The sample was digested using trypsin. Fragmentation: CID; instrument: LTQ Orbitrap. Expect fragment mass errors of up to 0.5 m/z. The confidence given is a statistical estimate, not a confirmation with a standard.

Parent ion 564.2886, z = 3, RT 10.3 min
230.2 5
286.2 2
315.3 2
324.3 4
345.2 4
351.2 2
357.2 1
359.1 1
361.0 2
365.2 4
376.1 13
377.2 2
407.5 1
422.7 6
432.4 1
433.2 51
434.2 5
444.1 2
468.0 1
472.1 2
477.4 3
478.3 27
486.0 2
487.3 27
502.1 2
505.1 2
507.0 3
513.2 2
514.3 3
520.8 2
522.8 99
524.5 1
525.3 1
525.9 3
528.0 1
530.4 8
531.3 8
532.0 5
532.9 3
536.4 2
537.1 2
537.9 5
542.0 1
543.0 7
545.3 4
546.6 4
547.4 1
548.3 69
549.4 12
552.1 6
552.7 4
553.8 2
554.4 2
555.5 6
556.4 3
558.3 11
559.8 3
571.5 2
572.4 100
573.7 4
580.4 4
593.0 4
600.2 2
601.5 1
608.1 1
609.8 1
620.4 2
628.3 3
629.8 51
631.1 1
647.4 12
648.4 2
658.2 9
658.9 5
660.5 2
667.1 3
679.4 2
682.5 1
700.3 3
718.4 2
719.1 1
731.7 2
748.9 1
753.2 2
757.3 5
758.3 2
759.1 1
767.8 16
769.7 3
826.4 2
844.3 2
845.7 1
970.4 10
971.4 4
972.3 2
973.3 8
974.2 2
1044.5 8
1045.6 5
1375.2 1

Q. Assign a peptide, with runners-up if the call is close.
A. [+229.1629]-DPGEESEAVDGK[+229.1629], 99%

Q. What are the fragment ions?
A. 376.1 (y1) | 433.2 (y2) | 548.3 (y3) | 647.4 (y4) | 718.4 (y5) | 345.2 (b1) | 628.3 (b4) | 757.3 (b5) | 422.7 (b6++) | 973.3 (b7) | 487.3 (b7++) | 1044.5 (b8) | 522.8 (b8++) | 572.4 (b9++) | 629.8 (b10++) | 658.2 (b11++) | 531.3 (y3-NH3) | 700.3 (y5-H2O) | 478.3 (b7-H2O++) | 558.3 (parent-H2O+++) | 377.2 (y1 iso1) | 434.2 (y2 iso1) | 549.4 (y3 iso1) | 648.4 (y4 iso1) | 758.3 (b5 iso1) | 974.2 (b7 iso1) | 1045.6 (b8 iso1)